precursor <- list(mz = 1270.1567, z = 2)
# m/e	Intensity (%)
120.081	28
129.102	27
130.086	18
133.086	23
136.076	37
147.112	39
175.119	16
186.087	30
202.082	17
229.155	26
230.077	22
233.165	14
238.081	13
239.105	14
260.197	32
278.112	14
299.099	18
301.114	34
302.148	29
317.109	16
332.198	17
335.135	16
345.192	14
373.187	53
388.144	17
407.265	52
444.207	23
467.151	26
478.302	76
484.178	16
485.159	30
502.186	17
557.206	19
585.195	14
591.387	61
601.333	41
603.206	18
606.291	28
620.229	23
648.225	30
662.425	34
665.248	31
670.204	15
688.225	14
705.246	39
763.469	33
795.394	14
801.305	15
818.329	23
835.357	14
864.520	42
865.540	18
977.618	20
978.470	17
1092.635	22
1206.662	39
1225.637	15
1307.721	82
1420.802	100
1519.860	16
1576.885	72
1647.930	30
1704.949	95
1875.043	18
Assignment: ANDSNYGLGAGVITNDITTALAFIK
Confidence in the match: confident
Could also be: none
Mods: none | Error: +0.9 ppm | Explained intensity: 74% | Bond coverage: 21 of 24 | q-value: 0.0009 | Neutral mass: 2538.299 Da | Residues whose order the peaks leave open: A1-N2, G7-L8, D16-I17
What each peak is:
147.112  y1
260.197  y2
407.265  y3
478.302  y4
591.387  y5
662.425  y6
763.469  y7
864.520  y8
1092.635  y10
1206.662  y11
1307.721  y12
1420.802  y13
1519.860  y14
1576.885  y15
1647.930  y16
1704.949  y17
1875.043  y19
186.087  b2
301.114  b3
388.144  b4
502.186  b5
665.248  b6
835.357  b8
129.102  y1-H2O
130.086  y1-NH3
1225.637  y24-H2O²⁺
484.178  b5-H2O
485.159  b5-NH3
648.225  b6-NH3
705.246  b7-NH3
818.329  b8-NH3
202.082  SN internal
230.077  ND internal
278.112  NY internal
299.099  NDS-H2O internal
317.109  NDS internal
332.198  LAF internal
335.135  NYG internal
444.207  ITND internal
120.081  F immonium
136.076  Y immonium

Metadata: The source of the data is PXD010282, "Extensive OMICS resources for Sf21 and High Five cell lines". The study's record names Spodoptera frugiperda and Trichoplusia ni. The digesting enzyme was trypsin. Fragment peaks have been charge-reduced to 1+ wherever their charge could be determined.